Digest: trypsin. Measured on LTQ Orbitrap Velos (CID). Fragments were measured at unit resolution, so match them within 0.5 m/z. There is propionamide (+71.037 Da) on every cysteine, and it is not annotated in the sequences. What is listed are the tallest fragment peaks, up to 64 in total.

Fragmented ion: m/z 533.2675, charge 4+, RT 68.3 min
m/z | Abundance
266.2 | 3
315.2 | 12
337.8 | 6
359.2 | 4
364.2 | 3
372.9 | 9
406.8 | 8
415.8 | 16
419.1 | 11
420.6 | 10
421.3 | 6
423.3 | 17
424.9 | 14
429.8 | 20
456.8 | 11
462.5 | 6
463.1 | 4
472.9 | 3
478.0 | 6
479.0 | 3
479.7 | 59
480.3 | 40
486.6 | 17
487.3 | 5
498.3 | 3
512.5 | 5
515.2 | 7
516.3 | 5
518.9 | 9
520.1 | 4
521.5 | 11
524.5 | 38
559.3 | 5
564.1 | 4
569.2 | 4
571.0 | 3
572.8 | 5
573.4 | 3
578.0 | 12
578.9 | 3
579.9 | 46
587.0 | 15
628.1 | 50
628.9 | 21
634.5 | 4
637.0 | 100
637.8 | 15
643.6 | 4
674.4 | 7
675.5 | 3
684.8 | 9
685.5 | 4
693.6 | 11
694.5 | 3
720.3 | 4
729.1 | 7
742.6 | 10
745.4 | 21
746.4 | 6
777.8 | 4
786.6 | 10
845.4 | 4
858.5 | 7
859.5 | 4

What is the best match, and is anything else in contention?
TKDTLDALNSILTDMHEGR
Match confidence: almost certain

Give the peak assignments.
637.0 y11++; 479.7 y8++; 579.9 y10++; 524.5 y14+++; 745.4 b7; 429.8 b8++; 486.6 b9++ or y13+++; 423.3 y7++; 587.0 b11++; 578.0 b11-H2O++; 315.2 y5++; 693.6 y12++; 521.5 b10-H2O++; 786.6 y14++; 742.6 b14-H2O++; 858.5 b8; 729.1 y13++; 674.4 b6; 746.4 b7 isotope; 559.3 b5; 845.4 y7; 859.5 b8 isotope; 498.3 y4; 675.5 b6 isotope

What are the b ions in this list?
b5, b6, b7, b8 and b11.

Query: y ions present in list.
y4, y5, y7, y8, y10, y11, y12, y13 and y14.